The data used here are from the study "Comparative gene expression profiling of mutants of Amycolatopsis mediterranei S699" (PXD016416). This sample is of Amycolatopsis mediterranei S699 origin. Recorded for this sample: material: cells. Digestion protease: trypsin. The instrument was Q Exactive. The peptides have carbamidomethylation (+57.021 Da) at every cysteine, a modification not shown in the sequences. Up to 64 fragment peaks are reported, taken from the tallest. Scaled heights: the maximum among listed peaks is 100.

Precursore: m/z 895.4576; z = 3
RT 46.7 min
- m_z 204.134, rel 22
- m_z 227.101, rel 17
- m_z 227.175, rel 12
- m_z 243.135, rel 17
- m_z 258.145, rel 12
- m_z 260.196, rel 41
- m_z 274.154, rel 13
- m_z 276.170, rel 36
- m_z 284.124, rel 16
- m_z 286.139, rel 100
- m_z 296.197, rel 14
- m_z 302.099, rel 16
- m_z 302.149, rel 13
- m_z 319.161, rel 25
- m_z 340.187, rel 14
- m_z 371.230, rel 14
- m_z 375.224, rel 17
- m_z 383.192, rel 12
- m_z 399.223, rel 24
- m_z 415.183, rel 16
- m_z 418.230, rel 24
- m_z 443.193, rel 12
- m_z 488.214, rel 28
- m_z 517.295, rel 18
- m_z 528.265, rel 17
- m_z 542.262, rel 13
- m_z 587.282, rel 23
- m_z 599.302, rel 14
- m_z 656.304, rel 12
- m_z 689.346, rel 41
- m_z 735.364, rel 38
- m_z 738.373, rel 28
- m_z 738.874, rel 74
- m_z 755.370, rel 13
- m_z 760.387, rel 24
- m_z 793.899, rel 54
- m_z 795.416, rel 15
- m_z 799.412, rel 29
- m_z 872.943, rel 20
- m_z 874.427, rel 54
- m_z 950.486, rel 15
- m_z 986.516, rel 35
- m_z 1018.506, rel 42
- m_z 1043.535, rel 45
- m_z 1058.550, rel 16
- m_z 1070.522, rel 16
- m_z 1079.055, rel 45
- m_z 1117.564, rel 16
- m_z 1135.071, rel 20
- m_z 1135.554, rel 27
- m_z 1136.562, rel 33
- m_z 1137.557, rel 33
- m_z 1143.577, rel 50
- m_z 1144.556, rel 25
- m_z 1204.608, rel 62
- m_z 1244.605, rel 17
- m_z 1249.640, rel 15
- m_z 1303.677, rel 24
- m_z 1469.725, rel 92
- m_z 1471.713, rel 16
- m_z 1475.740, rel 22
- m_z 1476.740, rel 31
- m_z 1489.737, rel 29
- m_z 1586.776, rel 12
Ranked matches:
1. GDLLEANGGIFKPQGEAINAGAADDIK	0.99
Modifications: none
Elemental formula: C116H186N32O41
Error: +2.1 ppm
Backbone bonds with an ion: 15 of 26
Protein: Malate dehydrogenase (mdh, A0A9R0NYX6)
Neutral mass: 2683.351 Da
Stretches of unproven order: G1-L3, G8-I10, P13-Q14, G15-E16, A17-I18, G21-D24, I26-K27
Ions assigned:
mz,ion
260.196,y2
375.224,y3
689.346,y7
760.387,y8
874.427,y9
1058.550,y11
1244.605,y13
1469.725,y15
735.364,y15^2+
799.412,y16^2+
872.943,y17^2+
986.516,y20^2+
1043.535,y21^2+
1079.055,y22^2+
1143.577,y23^2+
286.139,b3
399.223,b4
528.265,b5
599.302,b6
1135.071,y23-NH3^2+
1070.522,b11-NH3
1018.506,b21-NH3^2+
258.145,a3
371.230,a4
227.175,LL internal
243.135,LE internal
276.170,FK internal
302.099,ADD internal
415.183,ADDI internal